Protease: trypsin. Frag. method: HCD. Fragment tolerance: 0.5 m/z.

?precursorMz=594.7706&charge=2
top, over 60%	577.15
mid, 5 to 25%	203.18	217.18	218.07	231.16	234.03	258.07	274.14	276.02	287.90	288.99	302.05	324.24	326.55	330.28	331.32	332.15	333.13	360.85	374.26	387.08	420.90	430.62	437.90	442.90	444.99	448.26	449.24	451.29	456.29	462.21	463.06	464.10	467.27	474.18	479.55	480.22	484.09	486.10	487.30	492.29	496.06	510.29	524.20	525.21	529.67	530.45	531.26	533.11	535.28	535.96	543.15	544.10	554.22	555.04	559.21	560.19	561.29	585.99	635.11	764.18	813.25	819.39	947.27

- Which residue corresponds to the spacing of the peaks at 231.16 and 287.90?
  The distance between the peaks is 56.74, which fits the residue mass of glycine (G), 57.02.

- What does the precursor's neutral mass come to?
  By the relation M = (m/z − 1.00728) × 2, M is 1187.527 Da.

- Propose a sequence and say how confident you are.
  TEGHESLC[Carbamidomethyl]QK, probability 99%

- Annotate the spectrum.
  - a2, 203.18
- b2, 231.16
- y2-NH3, 258.07
- b3, 287.90
- y7++, 451.29
- y4-NH3, 531.26
- b5, 554.22
- prec-H2O++, 585.99
- y5, 635.11
- y6, 764.18

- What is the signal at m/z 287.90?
  The signal at m/z 287.90 is annotated b3: the first 3 residues (TEG), charge 1+.

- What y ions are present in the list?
  y5, y6 and y7.

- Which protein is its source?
  DNA helicase IV (helD, O32215), residues 642 to 651.